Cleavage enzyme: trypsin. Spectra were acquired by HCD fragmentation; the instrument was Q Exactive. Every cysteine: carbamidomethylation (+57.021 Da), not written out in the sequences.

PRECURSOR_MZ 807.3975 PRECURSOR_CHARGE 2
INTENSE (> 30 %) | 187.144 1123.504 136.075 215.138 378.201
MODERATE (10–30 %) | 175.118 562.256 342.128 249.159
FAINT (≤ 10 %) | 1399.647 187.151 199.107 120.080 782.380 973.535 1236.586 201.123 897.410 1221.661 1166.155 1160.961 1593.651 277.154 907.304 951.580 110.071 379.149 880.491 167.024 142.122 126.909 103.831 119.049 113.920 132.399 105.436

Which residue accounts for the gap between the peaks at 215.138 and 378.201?
The gap comes to 163.063. The residue that fits is tyrosine (Y), residue mass 163.063.

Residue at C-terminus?
Arginine, written R.

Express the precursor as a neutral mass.
(m/z − 1.00728) × 2 = 1612.780 Da.

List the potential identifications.
1. TIYLPEDITFMDR: 0.99

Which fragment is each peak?
120.080 [imm. F] | 136.075 [imm. Y] | 175.118 [y1+] | 187.144 [a2+] | 215.138 [b2+] | 249.159 [IY-CO internal] | 277.154 [IY internal] | 342.128 [PED internal] | 378.201 [b3+] | 562.256 [y9++] | 782.380 [y6+] | 897.410 [y7+] | 1123.504 [y9+] | 1236.586 [y10+] | 1399.647 [y11+]

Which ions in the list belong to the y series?
y1, y6, y7, y9, y10 and y11.

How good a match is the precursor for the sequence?
m/z (calc) = 807.3976; error = -0.2 ppm.

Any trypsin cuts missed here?
There are none.